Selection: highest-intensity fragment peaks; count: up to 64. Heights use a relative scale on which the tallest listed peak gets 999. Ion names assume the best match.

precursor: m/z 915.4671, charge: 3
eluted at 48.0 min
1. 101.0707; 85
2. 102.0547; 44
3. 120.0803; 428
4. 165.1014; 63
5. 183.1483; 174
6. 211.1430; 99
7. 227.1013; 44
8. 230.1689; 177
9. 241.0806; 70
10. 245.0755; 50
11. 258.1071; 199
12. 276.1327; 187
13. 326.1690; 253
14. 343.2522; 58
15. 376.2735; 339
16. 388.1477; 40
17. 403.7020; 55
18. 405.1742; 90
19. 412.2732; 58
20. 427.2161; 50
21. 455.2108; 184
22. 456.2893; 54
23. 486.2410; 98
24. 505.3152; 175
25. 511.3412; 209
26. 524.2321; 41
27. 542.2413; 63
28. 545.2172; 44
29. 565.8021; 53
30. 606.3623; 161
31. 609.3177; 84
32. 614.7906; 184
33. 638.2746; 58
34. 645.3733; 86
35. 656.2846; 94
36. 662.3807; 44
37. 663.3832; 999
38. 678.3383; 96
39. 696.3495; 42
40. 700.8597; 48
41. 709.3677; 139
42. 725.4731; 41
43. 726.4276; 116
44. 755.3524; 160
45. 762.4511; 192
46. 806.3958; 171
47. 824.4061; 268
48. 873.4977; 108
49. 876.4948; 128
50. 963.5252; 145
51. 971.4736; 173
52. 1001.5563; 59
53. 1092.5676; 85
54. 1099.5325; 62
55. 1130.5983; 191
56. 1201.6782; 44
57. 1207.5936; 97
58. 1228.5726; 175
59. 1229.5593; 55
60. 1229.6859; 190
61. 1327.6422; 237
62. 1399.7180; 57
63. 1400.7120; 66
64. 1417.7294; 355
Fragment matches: 376.27 y1, 505.32 y2, 606.36 y3, 663.38 y4, 762.45 y5, 876.49 y6, 963.53 y7, 1092.57 y8, 1207.59 y9, 1417.73 y11, 709.37 y11^2+, 343.25 b1, 609.32 b3, 696.35 b4, 824.41 b5, 971.47 b6, 1099.53 b7, 1228.57 b8, 1327.64 b9, 645.37 y4-18, 1399.72 y11-18, 1400.71 y11-17, 700.86 y11-17^2+, 412.27 b2-98, 511.34 b3-98, 678.34 b4-18, 726.43 b5-98, 806.40 b5-18, 873.50 b6-98, 1001.56 b7-98, 1130.60 b8-98, 183.15 int PL-28, 211.14 int PL, 245.08 int DE, 258.11 int QE, 276.13 int QF, 326.17 int EVP, 405.17 int FQE, 455.21 int PLDE, 542.24 int PLDES, 656.28 int PLDESN, 101.07 imm Q, 102.05 imm E, 120.08 imm F, 230.17 tag ion
Matches:
1. (tmt)-IS(ph)VSQFQEVPLDESNVGTEK(tmt) (99%)
PTMs: a TMT 6/10/11-plex tag on the N-terminus, phosphorylation on S2 and a TMT 6/10/11-plex tag on K20
Molecular formula: C111[13C]8H193N26[15N]2O43P
Monoisotopic mass: 2743.3723 Da
Error: +2.6 ppm
Explained intensity: 84%
Backbone bonds with an ion: 17 of 19
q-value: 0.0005
Protein match: Paralemmin-3 (palm3, A1A5V2)
Organism: Danio rerio
Observed mass: 2743.379 Da
Order not fixed by the main ion series: S2-V3, P10-L11

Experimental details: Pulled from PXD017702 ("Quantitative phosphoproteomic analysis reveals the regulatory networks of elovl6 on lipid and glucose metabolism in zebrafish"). In terms of species, the sample is from Danio rerio. Recorded for this sample: material: liver; extract: IMAC phosphopeptide enrichment; tmt mix: wild type and elovl6 knockout livers. Protease used: trypsin. How were the spectra acquired? On Q Exactive Plus, using HCD.